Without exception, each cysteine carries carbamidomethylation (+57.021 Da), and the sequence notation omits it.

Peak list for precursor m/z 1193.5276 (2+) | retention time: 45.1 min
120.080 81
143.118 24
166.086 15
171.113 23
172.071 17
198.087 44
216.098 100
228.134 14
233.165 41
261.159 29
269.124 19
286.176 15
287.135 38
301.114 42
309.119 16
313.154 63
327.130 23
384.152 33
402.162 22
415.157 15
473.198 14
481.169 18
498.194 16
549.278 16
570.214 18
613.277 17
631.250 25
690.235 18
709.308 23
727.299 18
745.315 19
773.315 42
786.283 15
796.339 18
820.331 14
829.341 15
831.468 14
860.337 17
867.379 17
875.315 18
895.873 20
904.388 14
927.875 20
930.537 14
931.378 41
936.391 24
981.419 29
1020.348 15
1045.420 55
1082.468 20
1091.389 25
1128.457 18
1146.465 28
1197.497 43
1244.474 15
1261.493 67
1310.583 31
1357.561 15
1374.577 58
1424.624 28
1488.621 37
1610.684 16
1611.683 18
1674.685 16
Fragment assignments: {"int NT": 216.098, "F immonium": 120.080, "b12": 1261.493, "y2": 313.154, "b13": 1374.577, "b10": 1045.420, "int NT-H2O": 198.087, "b12-CH4SO": 1197.497, "int NGE": 301.114, "int IF-CO": 233.165, "b9": 931.378, "int ANT": 287.135, "b14": 1488.621, "b13-CH4SO": 1310.583, "b10-CH4SO": 981.419, "int IF": 261.159, "b14-CH4SO": 1424.624, "b11": 1146.465, "b12^2": 631.250, "b18-H2O^2": 936.391, "a2": 143.118, "b2": 171.113, "b7-CH4SO": 709.308, "int ANTD": 402.162, "b11-CH4SO": 1082.468, "int ANT-H2O": 269.124, "b11-H2O": 1128.457, "b16-CH4SO+i": 1611.683, "b8-CH4SO": 796.339, "b6": 613.277, "int NG": 172.071, "b9-CH4SO": 867.379, "b8": 860.337, "b16": 1674.685, "b16-CH4SO": 1610.684, "b6-CH4SO": 549.278, "int NGEN": 415.157, "int TAI": 286.176, "b13-NH3": 1357.561, "y1": 166.086, "b12-NH3": 1244.474, "int LN": 228.134}
Best hit: GIASM[Oxidation]HCSANTDLNGENTAIFF - 90% / GIASMH[Oxidation]CSANTDLNGENTAIFF - 5%
Too few site-determining ions to place the modification firmly.
Theoretical neutral mass: 2385.0365 Da | Precursor mass error: +1.7 ppm | Bond coverage: 12 of 21 | From protein: Phosphoenolpyruvate carboxykinase (ATP) (pckA, A0A2D3L7E1) | Location: 223-244 | Species: Prevotella intermedia | Neutral mass: 2385.041 Da

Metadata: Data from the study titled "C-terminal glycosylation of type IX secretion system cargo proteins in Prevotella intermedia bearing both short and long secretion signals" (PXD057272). The sample material stems from Prevotella intermedia ATCC 25611 = DSM 20706. Peptides were generated by digestion with trypsin. Spectra from Orbitrap Fusion Lumos.